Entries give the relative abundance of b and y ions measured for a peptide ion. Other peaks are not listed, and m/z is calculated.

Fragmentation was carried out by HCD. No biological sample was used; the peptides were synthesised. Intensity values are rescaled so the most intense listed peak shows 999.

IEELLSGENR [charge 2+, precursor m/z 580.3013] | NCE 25
175.119	20	y(1)+
243.134	719	b(2)+
289.162	70	y(2)+
338.175	20	y(6)++
372.177	549	b(3)+
418.204	30	y(3)+
459.238	40	y(8)++
475.226	340	y(4)+
485.261	370	b(4)+
523.759	30	y(9)++
562.258	999	y(5)+
598.345	110	b(5)+
675.342	649	y(6)+
685.377	30	b(6)+
788.426	290	y(7)+
917.469	599	y(8)+
1046.511	120	y(9)+

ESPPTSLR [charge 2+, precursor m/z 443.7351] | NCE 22
175.119	20	y(1)+
217.082	30	b(2)+
335.698	999	y(6)++
375.235	30	y(3)+
476.283	30	y(4)+
573.336	140	y(5)+
670.388	110	y(6)+

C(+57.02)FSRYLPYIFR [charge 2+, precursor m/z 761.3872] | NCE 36
175.119	999	y(1)+
322.187	150	y(2)+
414.197	150	b(6)++
462.723	140	b(7)++
551.240	120	b(4)+
695.388	689	y(5)+
714.303	120	b(5)+
808.472	200	y(6)+
827.387	430	b(6)+
971.535	190	y(7)+
1087.503	490	b(8)+

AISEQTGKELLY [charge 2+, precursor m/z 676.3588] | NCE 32
182.081	829	y(1)+
185.128	649	b(2)+
272.160	220	b(3)+
295.165	430	y(2)+
401.203	60	b(4)+
408.217	30	b(8)++
472.738	130	b(9)++
476.261	10	y(8)++
537.292	20	y(4)+
630.309	90	b(6)+
665.387	60	y(5)+
687.331	60	b(7)+
722.408	190	y(6)+
815.426	150	b(8)+
823.456	220	y(7)+
944.468	999	b(9)+
951.515	110	y(8)+
1057.552	769	b(10)+
1080.557	50	y(9)+
1167.589	240	y(10)+
1170.636	90	b(11)+